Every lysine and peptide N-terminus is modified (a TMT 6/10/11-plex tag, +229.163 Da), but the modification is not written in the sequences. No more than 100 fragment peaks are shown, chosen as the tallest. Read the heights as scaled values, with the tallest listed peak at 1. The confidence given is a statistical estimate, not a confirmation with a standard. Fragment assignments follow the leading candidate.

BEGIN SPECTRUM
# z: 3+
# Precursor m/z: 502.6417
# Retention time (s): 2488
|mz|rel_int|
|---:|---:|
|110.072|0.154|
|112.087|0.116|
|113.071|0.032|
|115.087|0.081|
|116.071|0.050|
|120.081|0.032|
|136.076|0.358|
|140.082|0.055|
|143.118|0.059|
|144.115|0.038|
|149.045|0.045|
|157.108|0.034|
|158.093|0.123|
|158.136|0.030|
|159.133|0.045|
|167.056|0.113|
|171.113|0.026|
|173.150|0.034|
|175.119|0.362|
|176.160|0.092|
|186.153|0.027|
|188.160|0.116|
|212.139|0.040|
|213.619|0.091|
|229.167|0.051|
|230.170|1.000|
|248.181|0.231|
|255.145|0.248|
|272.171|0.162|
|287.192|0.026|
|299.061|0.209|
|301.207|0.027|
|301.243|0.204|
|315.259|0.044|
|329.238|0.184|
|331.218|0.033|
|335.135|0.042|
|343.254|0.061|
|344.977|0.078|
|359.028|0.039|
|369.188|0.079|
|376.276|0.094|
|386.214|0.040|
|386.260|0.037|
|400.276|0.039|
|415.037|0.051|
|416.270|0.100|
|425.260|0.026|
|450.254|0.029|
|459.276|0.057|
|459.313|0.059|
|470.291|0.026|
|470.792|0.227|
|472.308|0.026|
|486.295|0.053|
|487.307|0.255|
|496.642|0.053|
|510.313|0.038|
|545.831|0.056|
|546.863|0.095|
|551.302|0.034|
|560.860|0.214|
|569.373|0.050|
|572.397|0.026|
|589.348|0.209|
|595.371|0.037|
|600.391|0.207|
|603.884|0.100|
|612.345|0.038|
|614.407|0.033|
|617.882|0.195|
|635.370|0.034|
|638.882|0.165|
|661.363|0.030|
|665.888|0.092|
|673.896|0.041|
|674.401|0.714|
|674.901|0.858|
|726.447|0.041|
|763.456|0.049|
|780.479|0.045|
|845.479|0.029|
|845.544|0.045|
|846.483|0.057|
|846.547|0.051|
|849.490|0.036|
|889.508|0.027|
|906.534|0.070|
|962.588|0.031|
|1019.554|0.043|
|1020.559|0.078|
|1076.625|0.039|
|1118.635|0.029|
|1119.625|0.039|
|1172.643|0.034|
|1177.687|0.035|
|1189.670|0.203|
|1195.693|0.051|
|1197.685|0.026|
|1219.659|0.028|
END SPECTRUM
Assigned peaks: y1 = 175.119, y2 = 272.171, y3 = 386.214, y5 = 906.534, y6++ = 510.313, y7++ = 545.831, y8 = 1177.687, y8++ = 589.348, b1 = 329.238, b2 = 416.270, b3 = 487.307, b4 = 600.391, b5 = 763.456, b6++ = 560.860, b7++ = 617.882, y1-H2O = 157.108, y1-NH3 = 158.093, y2-NH3 = 255.145, y3-NH3 = 369.188, y4-NH3 = 726.447, y5-NH3 = 889.508, a1 = 301.243, a3 = 459.313, a4 = 572.397, prec-H2O+++ = 496.642, internal YKN = 635.370, immonium R-NH3 = 112.087, immonium Y = 136.076, tag ion = 230.170
Best match: VSALYKNPR 99%
Molecular formula: C63[13C]8H118N16[15N]2O17; Mass error: -6.5 ppm; Matched intensity: 44%; Neutral mass: 1504.903 Da

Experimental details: Species of origin: Equus caballus. Experimental condition: strain: Warmblood; material: gluteus medius muscle; mixed groups: myofibrillar myopathy and control horses in one TMT10 set; extract: RIPA buffer protein extract, tryptic peptides. Proteins were proteolysed with trypsin. Instrument used: Q Exactive HF.